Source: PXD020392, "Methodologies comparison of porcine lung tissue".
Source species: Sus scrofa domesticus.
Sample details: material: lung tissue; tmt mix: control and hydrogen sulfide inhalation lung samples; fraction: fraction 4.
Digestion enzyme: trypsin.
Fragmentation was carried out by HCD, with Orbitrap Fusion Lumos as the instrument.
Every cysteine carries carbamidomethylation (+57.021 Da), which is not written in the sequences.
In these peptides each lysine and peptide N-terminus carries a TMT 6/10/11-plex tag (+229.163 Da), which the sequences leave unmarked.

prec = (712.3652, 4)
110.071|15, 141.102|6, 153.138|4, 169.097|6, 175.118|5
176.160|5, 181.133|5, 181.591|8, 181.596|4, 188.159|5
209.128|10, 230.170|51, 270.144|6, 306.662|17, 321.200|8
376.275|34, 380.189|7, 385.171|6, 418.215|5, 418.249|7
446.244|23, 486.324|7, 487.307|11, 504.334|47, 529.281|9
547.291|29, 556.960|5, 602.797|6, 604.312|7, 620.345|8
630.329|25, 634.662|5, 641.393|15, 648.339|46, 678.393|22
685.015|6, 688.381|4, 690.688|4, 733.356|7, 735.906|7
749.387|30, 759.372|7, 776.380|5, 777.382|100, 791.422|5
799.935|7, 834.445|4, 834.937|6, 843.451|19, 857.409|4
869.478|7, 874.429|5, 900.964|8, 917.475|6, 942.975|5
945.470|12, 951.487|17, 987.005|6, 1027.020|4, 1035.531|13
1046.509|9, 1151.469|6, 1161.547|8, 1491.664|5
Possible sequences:
1. SETTEPATDSQDKENNHQK | 99%
Molecular formula: C109[13C]12H195N30[15N]3O45; Intensity explained: 84%; Cleavages seen: 15 of 18; Neutral mass: 2845.432 Da
Matched peaks:
110.071|15 immonium H, 141.102|6 PA-CO internal, 153.138|4 n/a, 169.097|6 PA internal, 175.118|5 n/a
176.160|5 n/a, 181.133|5 n/a, 181.591|8 n/a, 181.596|4 n/a, 188.159|5 n/a
209.128|10 n/a, 230.170|51 intact tag, 270.144|6 PAT internal, 306.662|17 n/a, 321.200|8 y3²⁺
376.275|34 y1, 380.189|7 n/a, 385.171|6 PATD internal, 418.215|5 n/a, 418.249|7 a2
446.244|23 b2, 486.324|7 y2-H2O, 487.307|11 y2-NH3, 504.334|47 y2, 529.281|9 b3-H2O
547.291|29 b3, 556.960|5 n/a, 602.797|6 n/a, 604.312|7 n/a, 620.345|8 a4
630.329|25 b4-H2O, 634.662|5 y12³⁺, 641.393|15 y3, 648.339|46 b4, 678.393|22 y7²⁺
685.015|6 n/a, 688.381|4 SQDK internal, 690.688|4 y14³⁺, 733.356|7 n/a, 735.906|7 y8²⁺
749.387|30 a5, 759.372|7 b5-H2O, 776.380|5 n/a, 777.382|100 b5, 791.422|5 y9-NH3²⁺
799.935|7 y9²⁺, 834.445|4 y10-H2O²⁺, 834.937|6 y10-NH3²⁺, 843.451|19 y10²⁺, 857.409|4 n/a
869.478|7 y5, 874.429|5 b6, 900.964|8 y11²⁺, 917.475|6 a7, 942.975|5 y12-NH3²⁺
945.470|12 b7, 951.487|17 y12²⁺, 987.005|6 y13²⁺, 1027.020|4 y14-NH3²⁺, 1035.531|13 y14²⁺
1046.509|9 n/a, 1151.469|6 n/a, 1161.547|8 b9, 1491.664|5 b12